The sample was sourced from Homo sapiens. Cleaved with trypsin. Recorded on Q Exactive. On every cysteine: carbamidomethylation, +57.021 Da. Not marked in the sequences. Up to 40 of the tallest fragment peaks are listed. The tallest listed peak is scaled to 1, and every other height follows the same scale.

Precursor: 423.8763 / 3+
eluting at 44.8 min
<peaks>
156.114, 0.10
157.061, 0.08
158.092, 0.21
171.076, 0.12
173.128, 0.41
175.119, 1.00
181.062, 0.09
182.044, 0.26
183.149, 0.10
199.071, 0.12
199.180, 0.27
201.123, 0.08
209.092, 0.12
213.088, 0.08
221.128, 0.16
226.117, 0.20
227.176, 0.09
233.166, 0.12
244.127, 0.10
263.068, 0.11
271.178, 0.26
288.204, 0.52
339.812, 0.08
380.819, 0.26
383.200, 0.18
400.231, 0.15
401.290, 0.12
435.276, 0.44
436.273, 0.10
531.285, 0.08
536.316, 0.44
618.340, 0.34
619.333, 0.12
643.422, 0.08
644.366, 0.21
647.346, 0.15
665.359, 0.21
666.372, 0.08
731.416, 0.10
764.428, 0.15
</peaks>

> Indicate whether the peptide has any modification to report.
Yes, namely oxidation on M2.

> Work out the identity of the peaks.
ion	m/z
y1	175.119
y2	288.204
y3	435.276
y4	536.316
y5	665.359
y6	764.428
b2	263.068
y1-NH3	158.092
y2-NH3	271.178
y5-H2O	647.346
b2-CH4SO	199.071
internal DK	244.127

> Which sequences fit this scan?
DM(+15.99)DKVETFLR (very high, 99%)

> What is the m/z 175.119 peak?
That peak, m/z 175.119, is y1: the last residue (R), charge 1+.

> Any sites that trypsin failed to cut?
1 altogether: after K4.

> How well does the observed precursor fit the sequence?
The calculated m/z comes out at 423.8763, for an error of 0.0 ppm.

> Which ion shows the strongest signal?
Ion: y1. m/z: 175.119. Corresponds to the last residue (R), charge 1+.